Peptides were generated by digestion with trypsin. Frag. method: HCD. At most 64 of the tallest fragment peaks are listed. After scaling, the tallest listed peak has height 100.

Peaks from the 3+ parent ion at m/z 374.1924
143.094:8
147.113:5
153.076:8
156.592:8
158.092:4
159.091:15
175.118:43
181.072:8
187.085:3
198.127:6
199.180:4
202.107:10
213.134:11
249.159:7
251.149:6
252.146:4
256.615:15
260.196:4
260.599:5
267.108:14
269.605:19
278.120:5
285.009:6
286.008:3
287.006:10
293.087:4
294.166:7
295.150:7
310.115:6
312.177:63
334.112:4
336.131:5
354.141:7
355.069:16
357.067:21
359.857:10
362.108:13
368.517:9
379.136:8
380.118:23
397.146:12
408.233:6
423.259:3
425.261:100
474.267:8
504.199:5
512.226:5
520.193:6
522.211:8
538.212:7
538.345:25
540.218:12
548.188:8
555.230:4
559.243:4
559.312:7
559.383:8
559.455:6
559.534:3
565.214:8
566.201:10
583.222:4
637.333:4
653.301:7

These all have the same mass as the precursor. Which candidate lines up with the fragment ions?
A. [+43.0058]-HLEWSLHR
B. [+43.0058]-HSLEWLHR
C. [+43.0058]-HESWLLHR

C, [+43.0058]-HESWLLHR.

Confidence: almost certain
Annotated peaks:
y1 +R	175.118
y2 +H	312.177
y2(2+)	156.592
y3 +L	425.261
y3(2+)	213.134
y4 +L	538.345
b1 +[+43.0058]-H	181.072
b2 +E	310.115
b3 +S	397.146
b4 +W	583.222
y1-17	158.092
y2-18	294.166
y2-17	295.150
y3-17	408.233
b3-18	379.136
b4-18	565.214
a1	153.076
a4	555.230
precursor-17(3+)	368.517
LH internal	251.149
immonium W	159.091